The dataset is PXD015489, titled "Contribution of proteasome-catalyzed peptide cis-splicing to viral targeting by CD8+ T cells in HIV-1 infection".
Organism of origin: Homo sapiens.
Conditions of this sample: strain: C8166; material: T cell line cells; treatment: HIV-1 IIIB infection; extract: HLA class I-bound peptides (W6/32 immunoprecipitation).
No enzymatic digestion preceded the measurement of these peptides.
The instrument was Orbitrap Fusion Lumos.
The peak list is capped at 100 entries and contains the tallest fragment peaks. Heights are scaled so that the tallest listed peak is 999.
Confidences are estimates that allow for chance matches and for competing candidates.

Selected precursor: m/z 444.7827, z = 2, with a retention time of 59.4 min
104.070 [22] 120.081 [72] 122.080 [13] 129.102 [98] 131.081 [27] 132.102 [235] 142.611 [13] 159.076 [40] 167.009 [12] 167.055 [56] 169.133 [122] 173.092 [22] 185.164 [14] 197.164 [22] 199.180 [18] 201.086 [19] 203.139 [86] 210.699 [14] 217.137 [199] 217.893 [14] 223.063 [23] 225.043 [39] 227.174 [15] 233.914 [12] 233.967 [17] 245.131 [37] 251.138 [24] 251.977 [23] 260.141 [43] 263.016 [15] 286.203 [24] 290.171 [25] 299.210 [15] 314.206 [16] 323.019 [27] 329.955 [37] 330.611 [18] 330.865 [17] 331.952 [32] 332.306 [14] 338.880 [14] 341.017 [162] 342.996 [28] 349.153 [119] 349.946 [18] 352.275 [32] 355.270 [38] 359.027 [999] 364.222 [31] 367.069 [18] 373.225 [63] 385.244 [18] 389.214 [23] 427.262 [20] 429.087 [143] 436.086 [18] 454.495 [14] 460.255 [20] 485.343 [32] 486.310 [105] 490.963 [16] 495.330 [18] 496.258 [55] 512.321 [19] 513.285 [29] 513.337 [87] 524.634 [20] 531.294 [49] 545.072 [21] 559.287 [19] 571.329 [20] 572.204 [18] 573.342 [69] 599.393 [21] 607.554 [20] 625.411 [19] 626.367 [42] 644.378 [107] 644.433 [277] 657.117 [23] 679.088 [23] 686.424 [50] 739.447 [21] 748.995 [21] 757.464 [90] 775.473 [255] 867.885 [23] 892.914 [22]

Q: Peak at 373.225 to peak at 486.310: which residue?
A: The difference is 113.085, which corresponds to leucine or isoleucine (L/I), residue mass 113.084.

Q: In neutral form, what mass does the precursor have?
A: 887.551 Da [(m/z − 1.00728) × 2].

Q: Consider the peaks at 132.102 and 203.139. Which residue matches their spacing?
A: A difference of 71.037 is observed; it matches alanine (A), residue mass 71.037.

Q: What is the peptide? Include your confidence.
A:
#1 IMKIISAL (high)

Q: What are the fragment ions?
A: 132.10 = y1 | 203.14 = y2 | 217.14 = a2 | 245.13 = b2 | 290.17 = y3 | 314.21 = y6-NH3²⁺ | 355.27 = internal-KII | 373.23 = b3 | 385.24 = y4-H2O | 486.31 = b4 | 599.39 = b5 | 644.43 = y6 | 686.42 = b6 | 739.45 = b7-H2O | 757.46 = b7 | 775.47 = y7